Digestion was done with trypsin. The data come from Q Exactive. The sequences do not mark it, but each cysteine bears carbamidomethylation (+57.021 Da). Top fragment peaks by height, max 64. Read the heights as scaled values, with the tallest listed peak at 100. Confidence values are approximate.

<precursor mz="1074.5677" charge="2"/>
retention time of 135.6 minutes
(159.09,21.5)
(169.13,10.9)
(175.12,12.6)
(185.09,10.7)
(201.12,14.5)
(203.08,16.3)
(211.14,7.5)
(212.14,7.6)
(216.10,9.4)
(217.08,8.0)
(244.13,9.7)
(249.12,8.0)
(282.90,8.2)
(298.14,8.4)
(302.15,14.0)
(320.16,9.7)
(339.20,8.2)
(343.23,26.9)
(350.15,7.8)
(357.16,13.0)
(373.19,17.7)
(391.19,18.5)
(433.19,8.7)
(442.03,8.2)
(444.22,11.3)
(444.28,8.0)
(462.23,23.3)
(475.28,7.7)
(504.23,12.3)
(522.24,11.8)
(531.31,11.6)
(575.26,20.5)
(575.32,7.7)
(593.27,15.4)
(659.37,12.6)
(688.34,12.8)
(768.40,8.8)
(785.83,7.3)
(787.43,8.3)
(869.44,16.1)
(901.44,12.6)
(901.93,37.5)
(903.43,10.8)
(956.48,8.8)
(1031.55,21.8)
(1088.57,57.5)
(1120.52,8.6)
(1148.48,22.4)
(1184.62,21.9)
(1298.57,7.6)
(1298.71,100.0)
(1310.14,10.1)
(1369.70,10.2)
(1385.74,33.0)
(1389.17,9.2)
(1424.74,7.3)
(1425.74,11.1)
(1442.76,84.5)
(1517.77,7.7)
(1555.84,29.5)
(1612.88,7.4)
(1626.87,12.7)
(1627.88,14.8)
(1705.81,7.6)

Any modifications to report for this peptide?
No reportable modification.

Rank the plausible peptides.
MAFTAALGSPIGPFQQSTPVK, high

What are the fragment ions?
int. SP 185.09
b2 203.08
int. PI 211.14
int. QS 216.10
int. TAA 244.13
int. FT 249.12
int. GPF 302.15
int. AFT 320.16
y3 343.23
b3 350.15
int. PFQ 373.19
int. AFTA 391.19
b4-H2O 433.19
y4 444.28
b5-H2O 504.23
b5 522.24
y5 531.31
b6-H2O 575.26
b6 593.27
y6 659.37
b7-H2O 688.34
y7 787.43
y9 1031.55
y10 1088.57
y11-NH3 1184.62
y12 1298.71
y13 1385.74
y14-H2O 1424.74
y14-NH3 1425.74
y14 1442.76
y15 1555.84
y16 1626.87
y16 isotope 1627.88

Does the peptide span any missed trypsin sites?
Missed sites: 0.

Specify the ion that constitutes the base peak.
m/z 1298.71 is identified as y12, representing the last 12 residues (PIGPFQQSTPVK), charge 1+.

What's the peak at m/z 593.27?
m/z: 593.27 | Ion: b6 | Description: the first 6 residues (MAFTAA), charge 1+